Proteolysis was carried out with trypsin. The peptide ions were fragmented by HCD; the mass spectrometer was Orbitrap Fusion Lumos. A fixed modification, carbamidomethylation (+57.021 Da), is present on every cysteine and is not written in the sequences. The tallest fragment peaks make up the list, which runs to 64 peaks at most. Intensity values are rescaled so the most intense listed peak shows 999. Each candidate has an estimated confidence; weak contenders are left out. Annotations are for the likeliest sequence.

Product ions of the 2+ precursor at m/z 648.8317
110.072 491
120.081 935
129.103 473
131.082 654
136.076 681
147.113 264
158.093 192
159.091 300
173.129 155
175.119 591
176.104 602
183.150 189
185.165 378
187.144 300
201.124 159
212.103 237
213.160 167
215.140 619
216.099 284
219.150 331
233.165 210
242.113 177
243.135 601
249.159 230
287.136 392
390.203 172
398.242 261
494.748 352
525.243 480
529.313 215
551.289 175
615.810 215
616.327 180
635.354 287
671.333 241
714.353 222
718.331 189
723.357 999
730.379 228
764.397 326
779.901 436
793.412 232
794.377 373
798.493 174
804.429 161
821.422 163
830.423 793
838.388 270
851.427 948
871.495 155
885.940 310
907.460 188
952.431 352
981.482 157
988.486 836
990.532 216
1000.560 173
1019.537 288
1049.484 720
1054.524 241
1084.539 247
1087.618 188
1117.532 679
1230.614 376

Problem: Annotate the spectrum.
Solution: 120.081 = F immonium | 129.103 = y1-H2O | 147.113 = y1 | 215.140 = a2 | 243.135 = b2 | 390.203 = b3 | 551.289 = y5 | 616.327 = y6-CH4SO | 730.379 = y7-CH4SO | 794.377 = y7 | 907.460 = y8 | 990.532 = y9-CH4SO | 1054.524 = y9

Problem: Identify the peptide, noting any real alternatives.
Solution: IEFLNEASVM(+15.99)K [99%]

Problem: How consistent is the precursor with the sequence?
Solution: The calculated m/z equals 648.8288; accordingly, the error equals +4.4 ppm.

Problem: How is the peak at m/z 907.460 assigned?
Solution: m/z 907.460 is assigned as y8, that is, the last 8 residues (LNEASVMK), charge 1+.

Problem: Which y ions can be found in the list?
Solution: y1, y5, y7, y8 and y9.

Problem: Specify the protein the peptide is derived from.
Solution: Insulin receptor (INSR, P06213), residues 1069 to 1079 (shared; other genes: 1).